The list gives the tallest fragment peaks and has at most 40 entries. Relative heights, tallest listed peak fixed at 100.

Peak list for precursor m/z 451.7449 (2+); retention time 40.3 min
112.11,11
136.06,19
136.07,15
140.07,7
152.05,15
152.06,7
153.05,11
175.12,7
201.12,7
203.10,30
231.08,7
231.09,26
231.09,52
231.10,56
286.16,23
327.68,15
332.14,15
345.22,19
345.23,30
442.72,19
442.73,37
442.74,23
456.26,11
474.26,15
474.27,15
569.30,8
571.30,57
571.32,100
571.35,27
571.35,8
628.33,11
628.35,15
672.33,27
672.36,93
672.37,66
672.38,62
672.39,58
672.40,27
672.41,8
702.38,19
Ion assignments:
y1: 175.12
y3: 345.22
y4: 474.26
y5: 571.32
y5^2+: 286.16
y6: 672.37
b2: 231.10
b3: 332.14
y4-H2O: 456.26
y6-H2O^2+: 327.68
a2: 203.10
parent-H2O^2+: 442.73
Best match: TETPEGLR - 0.90
PTMs: none; Elemental formula: C37H63N11O15; Calculated mass: 901.4505 Da; Precursor mass error: +27.4 ppm; Share of listed intensity explained: 37%; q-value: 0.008; Protein: Ysc84 actin-binding domain-containing protein (CHLRE_12g541550v5, A0A2K3D6V3); Residues: 203-210; Order taken from the database: T1-E2, G6-L7

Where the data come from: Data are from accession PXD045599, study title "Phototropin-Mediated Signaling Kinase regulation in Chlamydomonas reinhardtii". Sample from Chlamydomonas reinhardtii. Enzyme used for proteolysis: trypsin. Spectrometer: TripleTOF 5600.